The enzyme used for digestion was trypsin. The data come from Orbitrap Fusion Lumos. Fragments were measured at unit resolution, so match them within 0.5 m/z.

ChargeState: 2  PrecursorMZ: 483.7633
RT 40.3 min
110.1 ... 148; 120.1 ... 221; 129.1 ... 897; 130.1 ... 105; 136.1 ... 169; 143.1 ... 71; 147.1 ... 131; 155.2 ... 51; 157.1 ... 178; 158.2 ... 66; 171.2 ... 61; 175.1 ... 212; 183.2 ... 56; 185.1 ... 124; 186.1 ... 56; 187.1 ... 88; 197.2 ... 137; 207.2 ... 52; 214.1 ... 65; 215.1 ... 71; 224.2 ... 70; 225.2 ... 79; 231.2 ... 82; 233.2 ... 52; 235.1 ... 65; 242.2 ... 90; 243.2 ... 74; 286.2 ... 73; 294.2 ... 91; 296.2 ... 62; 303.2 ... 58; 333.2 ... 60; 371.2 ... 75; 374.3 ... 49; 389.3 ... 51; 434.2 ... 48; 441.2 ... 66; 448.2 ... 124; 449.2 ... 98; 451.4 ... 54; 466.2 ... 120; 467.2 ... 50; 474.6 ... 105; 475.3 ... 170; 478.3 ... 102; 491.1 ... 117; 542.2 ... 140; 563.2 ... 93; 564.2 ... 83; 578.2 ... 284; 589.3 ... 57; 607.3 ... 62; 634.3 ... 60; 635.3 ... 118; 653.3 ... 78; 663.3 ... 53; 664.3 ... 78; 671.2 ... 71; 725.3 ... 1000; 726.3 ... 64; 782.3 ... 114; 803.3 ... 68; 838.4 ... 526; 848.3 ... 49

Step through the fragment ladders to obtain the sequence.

The precursor at m/z 483.7633, charge 2+, has a neutral mass of 965.512 Da.

From the C-terminus, the y series, with water plus one proton (19.018) as its origin:
y1 175.1: +156.1 = R
y2 303.2: +128.1 = K/Q
y3 434.2: +131.0 = M
y4 491.1: +56.9 = G
y5 578.2: +87.1 = S
y6 725.3: +147.1 = F
y7 838.4: +113.1 = L/I
Beyond the last y ion, up to the whole peptide (MH+): 128.1 = K/Q

Starting from a proton (1.007), the b series reads from the N-terminus:
b2 242.2: +241.2 = possibly K/Q + L/I (order not shown)
b3 389.3: +147.1 = F
b 664.3: +275.0 = possibly C(+57.02) + D, or F + K/Q, or K/Q + M(+15.99) (order not shown)
MH+ minus water minus the last b ion: 284.2 = possibly F + H, or H + M(+15.99), or K/Q + R (order not shown)

Record: peptide KLFSGMQR, matched; mass 965.512 Da, calculated. The mass differences alone cannot distinguish L from I or K from Q.

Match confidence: 99%
Peak labels: 120.1 imm F, 157.1 y1-H2O, 175.1 y1, 214.1 a2, 224.2 b2-H2O, 225.2 b2-NH3, 242.2 b2, 303.2 y2, 371.2 b3-H2O, 389.3 b3, 434.2 y3, 474.6 parent-H2O²⁺, 491.1 y4, 578.2 y5, 664.3 b6, 725.3 y6, 726.3 y6 13C, 838.4 y7